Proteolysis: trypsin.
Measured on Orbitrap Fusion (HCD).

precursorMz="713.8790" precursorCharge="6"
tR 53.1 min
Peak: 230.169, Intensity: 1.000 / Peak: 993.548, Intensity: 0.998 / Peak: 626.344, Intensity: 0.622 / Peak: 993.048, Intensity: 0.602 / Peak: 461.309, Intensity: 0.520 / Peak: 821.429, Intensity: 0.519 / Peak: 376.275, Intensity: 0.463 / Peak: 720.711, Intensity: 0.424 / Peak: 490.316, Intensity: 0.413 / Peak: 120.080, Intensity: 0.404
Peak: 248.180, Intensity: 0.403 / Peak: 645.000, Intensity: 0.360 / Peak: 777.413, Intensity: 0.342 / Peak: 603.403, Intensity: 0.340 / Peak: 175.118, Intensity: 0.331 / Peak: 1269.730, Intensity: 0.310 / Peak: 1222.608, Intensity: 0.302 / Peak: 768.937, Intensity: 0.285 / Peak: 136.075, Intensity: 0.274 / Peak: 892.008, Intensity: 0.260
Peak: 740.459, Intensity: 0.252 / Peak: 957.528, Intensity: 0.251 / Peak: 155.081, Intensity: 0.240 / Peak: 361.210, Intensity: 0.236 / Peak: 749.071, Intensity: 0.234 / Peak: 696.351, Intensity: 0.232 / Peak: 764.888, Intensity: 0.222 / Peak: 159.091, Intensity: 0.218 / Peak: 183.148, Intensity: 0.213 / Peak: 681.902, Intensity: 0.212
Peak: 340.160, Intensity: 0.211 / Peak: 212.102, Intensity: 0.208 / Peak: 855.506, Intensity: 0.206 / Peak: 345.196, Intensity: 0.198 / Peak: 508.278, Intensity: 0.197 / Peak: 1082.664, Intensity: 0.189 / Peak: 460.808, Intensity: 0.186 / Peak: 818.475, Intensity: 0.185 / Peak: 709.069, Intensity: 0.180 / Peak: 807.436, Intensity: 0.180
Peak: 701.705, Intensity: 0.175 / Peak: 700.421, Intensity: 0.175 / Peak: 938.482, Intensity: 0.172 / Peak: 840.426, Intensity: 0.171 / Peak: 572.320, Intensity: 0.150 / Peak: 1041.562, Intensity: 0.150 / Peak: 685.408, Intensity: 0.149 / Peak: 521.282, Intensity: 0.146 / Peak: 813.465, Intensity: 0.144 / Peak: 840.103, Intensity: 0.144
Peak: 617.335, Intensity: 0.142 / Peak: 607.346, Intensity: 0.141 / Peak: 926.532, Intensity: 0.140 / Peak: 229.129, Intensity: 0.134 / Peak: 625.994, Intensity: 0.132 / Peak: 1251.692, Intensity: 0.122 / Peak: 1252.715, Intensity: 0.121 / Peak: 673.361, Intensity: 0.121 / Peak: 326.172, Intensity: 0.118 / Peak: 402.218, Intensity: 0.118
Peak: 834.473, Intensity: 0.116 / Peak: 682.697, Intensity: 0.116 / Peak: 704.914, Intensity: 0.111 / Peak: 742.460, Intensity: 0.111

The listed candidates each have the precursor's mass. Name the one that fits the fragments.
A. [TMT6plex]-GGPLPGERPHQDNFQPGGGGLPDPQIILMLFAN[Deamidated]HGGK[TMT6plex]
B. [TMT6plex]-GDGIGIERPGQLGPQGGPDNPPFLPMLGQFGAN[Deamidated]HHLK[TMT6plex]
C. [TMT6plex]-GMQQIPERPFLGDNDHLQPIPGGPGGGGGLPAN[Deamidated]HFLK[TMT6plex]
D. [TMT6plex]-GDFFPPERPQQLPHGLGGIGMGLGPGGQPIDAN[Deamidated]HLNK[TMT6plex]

D; [TMT6plex]-GDFFPPERPQQLPHGLGGIGMGLGPGGQPIDAN[Deamidated]HLNK[TMT6plex]. Per candidate, the matched b and y ions number 3 for A, 3 for B, 1 for C and 21 for D.

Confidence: 0.95
Explained peaks:
- F immonium, 120.080
- int GPG, 212.102
- tag ion, 230.169
- int PID, 326.172
- int PGGQ, 340.160
- y1, 376.275
- b2, 402.218
- y2, 490.316
- y7++, 521.282
- y3, 603.403
- y9-H2O++, 617.335
- b14+++, 625.994
- y9++, 626.344
- b15+++, 645.000
- b16+++, 682.697
- b4, 696.351
- b17+++, 701.705
- b18+++, 720.711
- y4, 740.459
- b11++, 764.888
- b20+++, 777.413
- b12++, 821.429
- b22+++, 840.103
- y6, 926.532
- b14++, 938.482
- y7, 1041.562
- b21-NH3++, 1222.608
- y9, 1251.692